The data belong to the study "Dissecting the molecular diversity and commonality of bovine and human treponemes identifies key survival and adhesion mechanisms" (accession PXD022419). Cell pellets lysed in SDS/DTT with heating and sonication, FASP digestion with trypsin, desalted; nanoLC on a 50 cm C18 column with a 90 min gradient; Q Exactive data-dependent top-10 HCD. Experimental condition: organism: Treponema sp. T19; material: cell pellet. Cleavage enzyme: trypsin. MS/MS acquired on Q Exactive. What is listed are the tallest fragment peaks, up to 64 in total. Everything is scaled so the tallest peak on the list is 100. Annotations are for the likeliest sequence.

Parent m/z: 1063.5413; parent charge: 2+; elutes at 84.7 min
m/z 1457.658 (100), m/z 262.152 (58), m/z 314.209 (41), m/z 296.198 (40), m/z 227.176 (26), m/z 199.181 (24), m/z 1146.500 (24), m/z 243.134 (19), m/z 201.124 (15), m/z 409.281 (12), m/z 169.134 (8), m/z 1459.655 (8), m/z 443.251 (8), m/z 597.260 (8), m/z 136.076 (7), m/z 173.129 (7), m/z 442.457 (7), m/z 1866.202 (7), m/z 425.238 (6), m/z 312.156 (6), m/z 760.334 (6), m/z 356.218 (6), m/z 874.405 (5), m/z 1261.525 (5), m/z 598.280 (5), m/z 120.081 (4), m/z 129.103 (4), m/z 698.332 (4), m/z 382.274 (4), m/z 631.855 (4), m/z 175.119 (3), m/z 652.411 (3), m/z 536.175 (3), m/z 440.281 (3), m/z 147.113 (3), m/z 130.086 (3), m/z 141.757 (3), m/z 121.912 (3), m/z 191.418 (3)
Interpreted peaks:
| m/z | ion |
|---|---|
| 175.119 | y1 |
| 262.152 | y2 |
| 597.260 | y5 |
| 760.334 | y6 |
| 1146.500 | y10 |
| 1261.525 | y11 |
| 1457.658 | y13 |
| 227.176 | b2 |
| 314.209 | b3 |
| 296.198 | b3-18 |
| 409.281 | b4-18 |
| 199.181 | a2 |
| 173.129 | internal IS-28 |
| 201.124 | internal IS |
| 243.134 | internal LE |
| 312.156 | internal PVD |
| 356.218 | internal LLE |
| 443.251 | internal SLLE |
| 136.076 | Imm-Y |
Assignment: LISLLEPVDSGEIYYGDSR (confident, 99%)
Modifications: none
Mass error: +4.8 ppm
Intensity explained: 82%
Bonds covered: 9 of 18
Protein: ABC transporter domain-containing protein (HMPREF9195_00534, A0AA87NTI2)
Residues: 46-64
Measured neutral mass: 2125.068 Da